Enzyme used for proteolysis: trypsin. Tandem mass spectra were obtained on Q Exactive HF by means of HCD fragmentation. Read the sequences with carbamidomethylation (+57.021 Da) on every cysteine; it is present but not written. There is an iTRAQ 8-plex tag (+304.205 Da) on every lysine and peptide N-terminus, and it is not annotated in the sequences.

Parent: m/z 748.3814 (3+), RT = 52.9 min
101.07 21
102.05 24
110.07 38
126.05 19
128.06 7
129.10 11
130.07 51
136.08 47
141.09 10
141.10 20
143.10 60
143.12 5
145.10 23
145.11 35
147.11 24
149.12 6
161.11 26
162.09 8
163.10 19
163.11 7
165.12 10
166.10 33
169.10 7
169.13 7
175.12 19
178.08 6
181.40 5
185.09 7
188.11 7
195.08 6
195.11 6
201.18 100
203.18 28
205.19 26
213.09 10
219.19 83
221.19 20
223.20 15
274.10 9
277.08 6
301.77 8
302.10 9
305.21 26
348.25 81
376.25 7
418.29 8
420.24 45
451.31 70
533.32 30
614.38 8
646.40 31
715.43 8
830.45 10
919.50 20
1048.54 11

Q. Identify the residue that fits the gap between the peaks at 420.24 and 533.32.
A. It works out to 113.08, which fits leucine or isoleucine (L/I) (residue mass 113.08).

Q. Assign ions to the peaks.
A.
- y1, 451.31
- y2, 614.38
- y3, 715.43
- y4, 830.45
- b1, 420.24
- b2, 533.32
- b3, 646.40
- b6, 919.50
- b7, 1048.54
- int TGD, 274.10
- int GDE, 302.10
- immonium E, 102.05
- immonium Y, 136.08
- intact tag, 305.21

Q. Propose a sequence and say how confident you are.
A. DIITGDEM(+15.99)FADTYK - near certain

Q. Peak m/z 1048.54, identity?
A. m/z 1048.54 is labelled b7, which refers to the first 7 residues (DIITGDE), charge 1+.

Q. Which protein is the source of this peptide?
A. Translationally-controlled tumor protein homolog (Tctp, Q9VGS2), residues 6 to 19 (other genes whose proteins hold it: 1).